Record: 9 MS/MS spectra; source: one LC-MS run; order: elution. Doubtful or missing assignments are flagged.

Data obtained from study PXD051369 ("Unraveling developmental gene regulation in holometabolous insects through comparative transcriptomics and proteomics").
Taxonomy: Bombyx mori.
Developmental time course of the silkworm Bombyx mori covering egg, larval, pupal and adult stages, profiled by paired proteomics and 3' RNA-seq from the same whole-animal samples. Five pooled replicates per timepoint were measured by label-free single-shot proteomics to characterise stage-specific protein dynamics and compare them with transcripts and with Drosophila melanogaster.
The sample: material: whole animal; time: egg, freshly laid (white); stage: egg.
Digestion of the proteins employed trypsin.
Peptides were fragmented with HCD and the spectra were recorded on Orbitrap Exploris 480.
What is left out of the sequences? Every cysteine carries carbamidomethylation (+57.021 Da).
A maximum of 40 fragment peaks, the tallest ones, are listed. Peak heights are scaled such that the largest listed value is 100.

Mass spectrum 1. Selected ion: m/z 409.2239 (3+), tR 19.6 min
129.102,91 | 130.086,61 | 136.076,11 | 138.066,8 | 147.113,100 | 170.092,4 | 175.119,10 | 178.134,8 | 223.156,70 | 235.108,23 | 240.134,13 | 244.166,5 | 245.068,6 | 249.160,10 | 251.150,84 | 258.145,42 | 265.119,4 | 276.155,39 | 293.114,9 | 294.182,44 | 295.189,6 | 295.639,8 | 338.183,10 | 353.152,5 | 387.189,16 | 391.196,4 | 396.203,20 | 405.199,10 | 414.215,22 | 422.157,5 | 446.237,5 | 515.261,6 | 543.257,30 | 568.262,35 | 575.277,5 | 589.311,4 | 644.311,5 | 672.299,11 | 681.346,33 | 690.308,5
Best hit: no reliable match

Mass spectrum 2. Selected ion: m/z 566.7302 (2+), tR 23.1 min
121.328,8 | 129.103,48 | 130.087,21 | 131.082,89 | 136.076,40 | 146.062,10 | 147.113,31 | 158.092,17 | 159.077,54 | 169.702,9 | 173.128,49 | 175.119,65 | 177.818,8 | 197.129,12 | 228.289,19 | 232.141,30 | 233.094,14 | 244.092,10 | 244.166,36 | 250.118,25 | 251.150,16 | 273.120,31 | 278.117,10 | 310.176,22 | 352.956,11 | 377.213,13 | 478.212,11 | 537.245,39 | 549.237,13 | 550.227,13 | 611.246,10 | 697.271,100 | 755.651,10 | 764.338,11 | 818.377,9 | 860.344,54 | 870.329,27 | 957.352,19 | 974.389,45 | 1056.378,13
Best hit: SANYCCTTR (high)
Annotation:
121.328,8 = n/a | 129.103,48 = n/a | 130.087,21 = n/a | 131.082,89 = a_2+ | 136.076,40 = immonium Y | 146.062,10 = n/a | 147.113,31 = n/a | 158.092,17 = y_1-NH3+ | 159.077,54 = b_2+ | 169.702,9 = n/a | 173.128,49 = n/a | 175.119,65 = y_1+ | 177.818,8 = n/a | 197.129,12 = n/a | 228.289,19 = n/a | 232.141,30 = n/a | 233.094,14 = n/a | 244.092,10 = n/a | 244.166,36 = n/a | 250.118,25 = n/a | 251.150,16 = n/a | 273.120,31 = b_3+ | 278.117,10 = n/a | 310.176,22 = n/a | 352.956,11 = n/a | 377.213,13 = y_3+ | 478.212,11 = n/a | 537.245,39 = y_4+ | 549.237,13 = n/a | 550.227,13 = n/a | 611.246,10 = n/a | 697.271,100 = y_5+ | 755.651,10 = n/a | 764.338,11 = n/a | 818.377,9 = n/a | 860.344,54 = y_6+ | 870.329,27 = n/a | 957.352,19 = y_7-NH3+ | 974.389,45 = y_7+ | 1056.378,13 = n/a

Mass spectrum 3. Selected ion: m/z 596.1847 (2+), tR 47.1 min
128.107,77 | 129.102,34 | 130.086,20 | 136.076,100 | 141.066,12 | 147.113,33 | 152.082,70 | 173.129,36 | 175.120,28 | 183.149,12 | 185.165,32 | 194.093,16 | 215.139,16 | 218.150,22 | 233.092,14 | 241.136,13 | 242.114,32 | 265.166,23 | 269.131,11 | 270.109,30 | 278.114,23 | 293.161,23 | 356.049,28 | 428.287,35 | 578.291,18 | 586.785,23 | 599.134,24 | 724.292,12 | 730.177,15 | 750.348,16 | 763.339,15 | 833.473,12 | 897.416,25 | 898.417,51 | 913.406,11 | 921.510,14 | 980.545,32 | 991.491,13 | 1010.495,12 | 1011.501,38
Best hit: unknown

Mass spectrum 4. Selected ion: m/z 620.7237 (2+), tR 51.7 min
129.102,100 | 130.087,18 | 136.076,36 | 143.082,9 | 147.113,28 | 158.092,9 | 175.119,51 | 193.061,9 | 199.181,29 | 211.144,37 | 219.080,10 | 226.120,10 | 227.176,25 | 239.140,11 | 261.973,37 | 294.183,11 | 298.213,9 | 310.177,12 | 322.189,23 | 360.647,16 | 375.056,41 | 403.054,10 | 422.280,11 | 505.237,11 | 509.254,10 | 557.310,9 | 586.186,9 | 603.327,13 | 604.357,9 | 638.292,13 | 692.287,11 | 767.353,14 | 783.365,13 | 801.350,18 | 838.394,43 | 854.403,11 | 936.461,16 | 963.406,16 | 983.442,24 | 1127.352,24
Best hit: no confident match

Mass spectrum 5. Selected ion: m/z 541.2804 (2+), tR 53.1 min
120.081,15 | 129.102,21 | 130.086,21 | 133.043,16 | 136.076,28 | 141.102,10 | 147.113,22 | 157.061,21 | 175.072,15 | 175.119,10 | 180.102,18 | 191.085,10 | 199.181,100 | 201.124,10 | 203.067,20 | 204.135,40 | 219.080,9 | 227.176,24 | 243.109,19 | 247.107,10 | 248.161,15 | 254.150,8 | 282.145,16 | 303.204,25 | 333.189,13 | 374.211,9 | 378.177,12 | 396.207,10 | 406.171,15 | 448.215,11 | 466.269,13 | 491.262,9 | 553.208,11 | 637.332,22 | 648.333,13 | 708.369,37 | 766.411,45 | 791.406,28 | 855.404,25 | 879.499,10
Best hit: SDLGGQYLTK (moderate)
Annotation:
120.081,15 = n/a | 129.102,21 = y_1-H2O+ | 130.086,21 = y_1-NH3+ | 133.043,16 = n/a | 136.076,28 = immonium Y | 141.102,10 = n/a | 147.113,22 = y_1+ | 157.061,21 = n/a | 175.072,15 = a_2+ | 175.119,10 = n/a | 180.102,18 = n/a | 191.085,10 = n/a | 199.181,100 = n/a | 201.124,10 = n/a | 203.067,20 = b_2+ | 204.135,40 = n/a | 219.080,9 = n/a | 227.176,24 = n/a | 243.109,19 = internal GGQ | 247.107,10 = n/a | 248.161,15 = y_2+ | 254.150,8 = n/a | 282.145,16 = n/a | 303.204,25 = n/a | 333.189,13 = n/a | 374.211,9 = n/a | 378.177,12 = n/a | 396.207,10 = n/a | 406.171,15 = internal GGQY | 448.215,11 = n/a | 466.269,13 = n/a | 491.262,9 = n/a | 553.208,11 = n/a | 637.332,22 = n/a | 648.333,13 = n/a | 708.369,37 = n/a | 766.411,45 = y_7+ | 791.406,28 = n/a | 855.404,25 = n/a | 879.499,10 = y_8+

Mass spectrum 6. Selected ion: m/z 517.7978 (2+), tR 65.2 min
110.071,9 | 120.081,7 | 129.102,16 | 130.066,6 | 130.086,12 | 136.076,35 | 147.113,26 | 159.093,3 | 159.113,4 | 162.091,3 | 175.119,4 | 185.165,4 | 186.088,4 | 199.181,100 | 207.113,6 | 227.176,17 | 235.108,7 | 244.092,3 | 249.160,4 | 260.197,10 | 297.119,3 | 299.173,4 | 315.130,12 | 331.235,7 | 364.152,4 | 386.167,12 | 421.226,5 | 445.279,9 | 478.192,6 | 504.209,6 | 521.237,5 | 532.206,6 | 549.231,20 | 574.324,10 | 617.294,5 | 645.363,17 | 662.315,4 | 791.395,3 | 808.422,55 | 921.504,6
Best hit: LIDNTFALK (high)
Annotation:
110.071,9 = n/a | 120.081,7 = immonium F | 129.102,16 = y_1-H2O+ | 130.066,6 = n/a | 130.086,12 = y_1-NH3+ | 136.076,35 = n/a | 147.113,26 = y_1+ | 159.093,3 = n/a | 159.113,4 = n/a | 162.091,3 = n/a | 175.119,4 = n/a | 185.165,4 = n/a | 186.088,4 = n/a | 199.181,100 = a_2+ | 207.113,6 = n/a | 227.176,17 = b_2+ | 235.108,7 = n/a | 244.092,3 = n/a | 249.160,4 = n/a | 260.197,10 = y_2+ | 297.119,3 = n/a | 299.173,4 = n/a | 315.130,12 = n/a | 331.235,7 = y_3+ | 364.152,4 = n/a | 386.167,12 = n/a | 421.226,5 = n/a | 445.279,9 = n/a | 478.192,6 = internal DNTF | 504.209,6 = n/a | 521.237,5 = n/a | 532.206,6 = n/a | 549.231,20 = n/a | 574.324,10 = n/a | 617.294,5 = n/a | 645.363,17 = n/a | 662.315,4 = n/a | 791.395,3 = y_7-NH3+ | 808.422,55 = y_7+ | 921.504,6 = y_8+

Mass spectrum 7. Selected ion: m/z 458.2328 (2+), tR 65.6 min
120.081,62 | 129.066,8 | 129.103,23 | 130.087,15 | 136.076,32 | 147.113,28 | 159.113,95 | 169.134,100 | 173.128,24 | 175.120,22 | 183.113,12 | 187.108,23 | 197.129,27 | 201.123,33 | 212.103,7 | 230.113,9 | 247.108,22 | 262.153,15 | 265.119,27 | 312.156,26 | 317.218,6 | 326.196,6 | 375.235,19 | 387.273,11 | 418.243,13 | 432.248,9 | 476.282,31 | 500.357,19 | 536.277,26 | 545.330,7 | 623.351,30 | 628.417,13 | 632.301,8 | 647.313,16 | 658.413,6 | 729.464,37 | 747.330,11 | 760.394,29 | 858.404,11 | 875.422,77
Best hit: EYFTLSR (high)
Annotation:
120.081,62 = immonium F | 129.066,8 = n/a | 129.103,23 = n/a | 130.087,15 = n/a | 136.076,32 = immonium Y | 147.113,28 = n/a | 159.113,95 = n/a | 169.134,100 = n/a | 173.128,24 = n/a | 175.120,22 = y_1+ | 183.113,12 = n/a | 187.108,23 = n/a | 197.129,27 = n/a | 201.123,33 = n/a | 212.103,7 = n/a | 230.113,9 = n/a | 247.108,22 = n/a | 262.153,15 = y_2+ | 265.119,27 = a_2+ | 312.156,26 = n/a | 317.218,6 = n/a | 326.196,6 = n/a | 375.235,19 = y_3+ | 387.273,11 = n/a | 418.243,13 = n/a | 432.248,9 = n/a | 476.282,31 = y_4+ | 500.357,19 = n/a | 536.277,26 = n/a | 545.330,7 = n/a | 623.351,30 = y_5+ | 628.417,13 = n/a | 632.301,8 = n/a | 647.313,16 = n/a | 658.413,6 = n/a | 729.464,37 = n/a | 747.330,11 = n/a | 760.394,29 = n/a | 858.404,11 = n/a | 875.422,77 = n/a
Apparently also in the isolation window: ISVPVDLNDRDK [z=3] - y_1+ 147.113, b_2+ 201.123, y_3+ 418.243, y_5+ 647.313, y_6+ 760.394, y_7+ 875.422

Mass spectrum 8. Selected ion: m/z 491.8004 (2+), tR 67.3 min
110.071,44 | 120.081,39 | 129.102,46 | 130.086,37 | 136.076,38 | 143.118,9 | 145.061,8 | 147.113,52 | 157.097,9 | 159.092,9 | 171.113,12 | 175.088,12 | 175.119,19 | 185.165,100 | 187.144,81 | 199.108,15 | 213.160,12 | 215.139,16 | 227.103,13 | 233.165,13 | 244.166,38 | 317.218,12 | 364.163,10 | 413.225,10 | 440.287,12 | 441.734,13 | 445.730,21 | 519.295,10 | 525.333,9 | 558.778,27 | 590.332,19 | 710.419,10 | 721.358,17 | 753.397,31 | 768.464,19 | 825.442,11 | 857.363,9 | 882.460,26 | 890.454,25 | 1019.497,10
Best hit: TLNLTPVPK (moderate)
Annotation:
110.071,44 = n/a | 120.081,39 = n/a | 129.102,46 = y_1-H2O+ | 130.086,37 = y_1-NH3+ | 136.076,38 = n/a | 143.118,9 = n/a | 145.061,8 = n/a | 147.113,52 = y_1+ | 157.097,9 = n/a | 159.092,9 = n/a | 171.113,12 = n/a | 175.088,12 = n/a | 175.119,19 = n/a | 185.165,100 = n/a | 187.144,81 = a_2+ | 199.108,15 = n/a | 213.160,12 = n/a | 215.139,16 = b_2+ | 227.103,13 = n/a | 233.165,13 = n/a | 244.166,38 = y_2+ | 317.218,12 = n/a | 364.163,10 = n/a | 413.225,10 = n/a | 440.287,12 = y_4+ | 441.734,13 = n/a | 445.730,21 = n/a | 519.295,10 = n/a | 525.333,9 = n/a | 558.778,27 = n/a | 590.332,19 = n/a | 710.419,10 = n/a | 721.358,17 = n/a | 753.397,31 = n/a | 768.464,19 = y_7+ | 825.442,11 = n/a | 857.363,9 = n/a | 882.460,26 = n/a | 890.454,25 = n/a | 1019.497,10 = n/a

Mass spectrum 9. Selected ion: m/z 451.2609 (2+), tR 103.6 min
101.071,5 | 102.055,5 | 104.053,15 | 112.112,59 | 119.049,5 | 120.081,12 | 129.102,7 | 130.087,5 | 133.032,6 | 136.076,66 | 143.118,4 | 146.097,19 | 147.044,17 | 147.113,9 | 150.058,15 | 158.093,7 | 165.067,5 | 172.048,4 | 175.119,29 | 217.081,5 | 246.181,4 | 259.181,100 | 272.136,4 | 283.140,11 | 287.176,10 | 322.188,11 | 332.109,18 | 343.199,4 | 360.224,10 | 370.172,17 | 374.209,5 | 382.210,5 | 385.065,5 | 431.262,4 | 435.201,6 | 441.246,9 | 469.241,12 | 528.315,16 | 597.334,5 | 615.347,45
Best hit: not identified